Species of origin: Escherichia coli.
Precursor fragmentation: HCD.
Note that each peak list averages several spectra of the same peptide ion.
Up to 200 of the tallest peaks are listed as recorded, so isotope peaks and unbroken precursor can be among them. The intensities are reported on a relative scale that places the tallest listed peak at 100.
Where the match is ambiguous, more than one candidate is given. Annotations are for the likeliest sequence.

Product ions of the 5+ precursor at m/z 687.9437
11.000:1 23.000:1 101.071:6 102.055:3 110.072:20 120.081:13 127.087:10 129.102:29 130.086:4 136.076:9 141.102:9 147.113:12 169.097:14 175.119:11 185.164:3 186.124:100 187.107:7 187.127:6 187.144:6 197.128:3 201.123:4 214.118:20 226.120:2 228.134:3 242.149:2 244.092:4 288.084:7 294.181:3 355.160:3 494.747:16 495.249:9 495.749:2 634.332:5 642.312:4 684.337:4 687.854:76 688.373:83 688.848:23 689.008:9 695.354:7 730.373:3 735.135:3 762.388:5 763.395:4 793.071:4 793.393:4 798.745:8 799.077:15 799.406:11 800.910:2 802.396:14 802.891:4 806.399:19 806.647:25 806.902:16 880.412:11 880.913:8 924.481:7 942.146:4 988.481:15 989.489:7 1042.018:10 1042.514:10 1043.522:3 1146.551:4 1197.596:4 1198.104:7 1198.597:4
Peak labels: immonium Q 101.071 | immonium E 102.055 | immonium H 110.072 | y(1) 175.119 | a(2) 186.124 | a(2) 13C 187.127 | b(2) 214.118 | internal-LN 228.134 | internal-NE 244.092 | internal-GDD 288.084 | internal-PEQ 355.160 | y(8) 2+ 494.747 | y(8) 2+ 13C 495.249 | y(8) 2+ 13C2 495.749 | y(5) 634.332 | y(11) 2+ 642.312 | parent-H2O 5+ 684.337 | y(6) 762.388 | y(6) 13C 763.395 | y(21) 3+ 798.745 | y(21) 3+ 13C 799.077 | y(21) 3+ 13C2 799.406 | y(15) 2+ 880.412 | y(15) 2+ 13C 880.913 | y(8)-CH4SO 924.481 | y(8) 988.481 | y(8) 13C 989.489 | y(18) 2+ 1042.018 | y(18) 2+ 13C 1042.514 | y(10) 1146.551 | y(21) 2+ 1197.596 | y(21) 2+ 13C 1198.104 | y(21) 2+ 13C2 1198.597
Candidates, best first:
1. NVGDDLNEGKPTLPLLHAMHHGTPEQAQM[Oxidation]IR, 0.90
Formula: C146H235N45O47S2
Calculated monoisotopic mass: 3434.6823 Da
Intensity explained: 45%
Protein's organism: Escherichia coli
Residues the ladder does not order: N1-V2, G3-K10, P11-L13, P14-L16, H17-H20, G22-T23, P24-E25, A27-I30